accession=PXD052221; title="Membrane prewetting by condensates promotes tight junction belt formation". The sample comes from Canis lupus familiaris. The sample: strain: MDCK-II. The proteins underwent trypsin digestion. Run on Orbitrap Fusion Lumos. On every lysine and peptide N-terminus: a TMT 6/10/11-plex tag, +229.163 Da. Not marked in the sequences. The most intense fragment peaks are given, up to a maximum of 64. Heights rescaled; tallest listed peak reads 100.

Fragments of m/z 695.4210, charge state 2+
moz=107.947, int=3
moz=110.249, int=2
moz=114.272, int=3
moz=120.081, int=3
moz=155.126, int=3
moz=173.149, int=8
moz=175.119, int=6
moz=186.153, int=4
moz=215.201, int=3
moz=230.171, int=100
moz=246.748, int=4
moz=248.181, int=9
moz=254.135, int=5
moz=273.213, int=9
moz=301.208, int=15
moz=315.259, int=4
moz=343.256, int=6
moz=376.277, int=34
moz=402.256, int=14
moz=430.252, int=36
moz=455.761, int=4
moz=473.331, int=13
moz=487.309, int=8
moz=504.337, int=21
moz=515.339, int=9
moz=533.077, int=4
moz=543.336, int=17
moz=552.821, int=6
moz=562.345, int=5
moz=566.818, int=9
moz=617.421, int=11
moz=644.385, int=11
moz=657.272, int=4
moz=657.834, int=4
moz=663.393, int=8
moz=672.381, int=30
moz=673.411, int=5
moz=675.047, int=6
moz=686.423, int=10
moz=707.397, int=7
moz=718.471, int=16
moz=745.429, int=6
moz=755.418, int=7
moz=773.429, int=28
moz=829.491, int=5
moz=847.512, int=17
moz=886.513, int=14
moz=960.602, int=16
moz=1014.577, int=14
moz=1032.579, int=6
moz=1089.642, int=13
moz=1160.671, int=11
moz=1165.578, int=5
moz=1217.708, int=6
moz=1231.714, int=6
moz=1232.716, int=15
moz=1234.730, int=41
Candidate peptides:
1. AELETLQK: 99%
Calculated mass: 1388.8281 Da; Intensity explained: 66%; Bonds covered: 7 of 7; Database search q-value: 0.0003; Organism: Canis lupus; Observed mass: 1388.827 Da; Stretches of unproven order: none
Annotation:
y1 376.277
y2 504.337
y3 617.421
y4 718.471
y5 847.512
y6 960.602
y7 1089.642
b1 301.208
b2 430.252
b3 543.336
b4 672.381
b5 773.429
b6 886.513
b7 1014.577
y2-NH3 487.309
b5-H2O 755.418
a1 273.213
a2 402.256
a3 515.339
a4 644.385
a5 745.429
prec-H2O 2+ 686.423
cleaved tag 230.171